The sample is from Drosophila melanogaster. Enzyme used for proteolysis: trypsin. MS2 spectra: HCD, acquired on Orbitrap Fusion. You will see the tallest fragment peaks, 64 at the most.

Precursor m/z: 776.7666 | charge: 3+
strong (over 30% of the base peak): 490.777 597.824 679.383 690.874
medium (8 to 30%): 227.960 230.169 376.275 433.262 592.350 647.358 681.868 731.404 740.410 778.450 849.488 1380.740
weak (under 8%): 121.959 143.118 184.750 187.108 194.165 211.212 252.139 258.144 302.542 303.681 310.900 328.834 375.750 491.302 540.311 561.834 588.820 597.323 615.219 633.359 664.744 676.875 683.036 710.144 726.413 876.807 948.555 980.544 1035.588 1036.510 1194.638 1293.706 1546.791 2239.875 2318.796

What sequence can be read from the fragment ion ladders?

Charge 3+ and m/z 776.7666 put the neutral mass of the precursor at 2327.278 Da.

With water plus a proton (19.018) as the starting point, the y ladder from the C-terminus reads:
y1 376.275: +357.257 = K(+229.16)
y2 491.302: +115.027 = D
y3 592.350: +101.048 = T
y4 679.383: +87.033 = S
y5 778.450: +99.067 = V
y6 849.488: +71.038 = A
y7 948.555: +99.067 = V
y8 1035.588: +87.033 = S
What remains between the final y ion and the whole peptide (MH+)? 1292.70 = an unassigned stretch

b ions read from the N-terminal end; the starting point is a proton (1.007):
b ion 980.544: +979.537 = an unassigned stretch
b ion 1194.638: +214.094 = a gap that fits D + V (order open)
b ion 1293.706: +99.068 = V
b ion 1380.740: +87.034 = S

What the steps support is <gap 979.537><gap 214.094>VSVAVSTDK[TMT6plex]; they leave the rest open.

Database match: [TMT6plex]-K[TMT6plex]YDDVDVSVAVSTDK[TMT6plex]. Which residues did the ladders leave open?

979.537 = [TMT6plex]-K[TMT6plex]YDD (calculated 979.538)
214.094 = VD (calculated 214.095)
The whole peptide comes to 2327.283 Da, against 2327.278 measured.

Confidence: 0.99
Ion assignments:
ion	m/z
b6++	597.824
b8++	690.874
b4++	490.777
y4	679.383
b7++	647.358
b8-H2O++	681.868
y1	376.275
y6	849.488
whole tag	230.169
y5	778.450
b3++	433.262
b9-H2O++	731.404
y3	592.350
b8	1380.740
b9++	740.410
b6	1194.638
y8	1035.588
y2	491.302
y7	948.555
b5++	540.311
b4	980.544
b6-H2O++	588.820
VS internal	187.108
SVA internal	258.144
b2++	375.750
b7	1293.706